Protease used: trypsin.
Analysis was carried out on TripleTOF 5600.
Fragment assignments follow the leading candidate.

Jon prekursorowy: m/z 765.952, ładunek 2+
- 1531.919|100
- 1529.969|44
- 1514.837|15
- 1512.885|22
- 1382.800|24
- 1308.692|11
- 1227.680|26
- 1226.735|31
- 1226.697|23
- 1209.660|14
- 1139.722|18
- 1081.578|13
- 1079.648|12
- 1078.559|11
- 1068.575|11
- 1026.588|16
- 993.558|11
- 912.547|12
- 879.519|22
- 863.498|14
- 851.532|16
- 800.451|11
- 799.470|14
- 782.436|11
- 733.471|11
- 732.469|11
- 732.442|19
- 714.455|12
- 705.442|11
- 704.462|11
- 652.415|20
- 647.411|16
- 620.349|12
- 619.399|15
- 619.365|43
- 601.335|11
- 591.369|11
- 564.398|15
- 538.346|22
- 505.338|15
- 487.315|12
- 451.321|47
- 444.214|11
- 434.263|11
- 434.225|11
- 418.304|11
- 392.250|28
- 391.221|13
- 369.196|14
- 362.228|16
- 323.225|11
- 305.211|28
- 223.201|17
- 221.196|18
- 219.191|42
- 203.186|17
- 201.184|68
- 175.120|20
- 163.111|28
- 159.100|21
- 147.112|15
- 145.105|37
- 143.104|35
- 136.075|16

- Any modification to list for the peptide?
  Yes: an iTRAQ 8-plex tag on the N-terminus and an iTRAQ 8-plex tag on K8.

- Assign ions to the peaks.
  451.321 → y(1)
619.365 → b(3)
392.250 → b(1)
305.211 → cleaved tag
538.346 → y(2)
879.519 → b(5)
851.532 → a(5)
1026.588 → y(6)
505.338 → b(2)
799.470 → y(4)
391.221 → y(4)-H2O^2
912.547 → y(5)
487.315 → b(2)-H2O
714.455 → b(4)-H2O
704.462 → a(4)
993.558 → b(6)
591.369 → a(3)
732.469 → b(4)
782.436 → y(4)-NH3

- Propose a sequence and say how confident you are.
  1. (itraq8)-SLNIFNSK(itraq8) (almost certain)

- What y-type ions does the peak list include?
  y1, y2, y4, y5 and y6.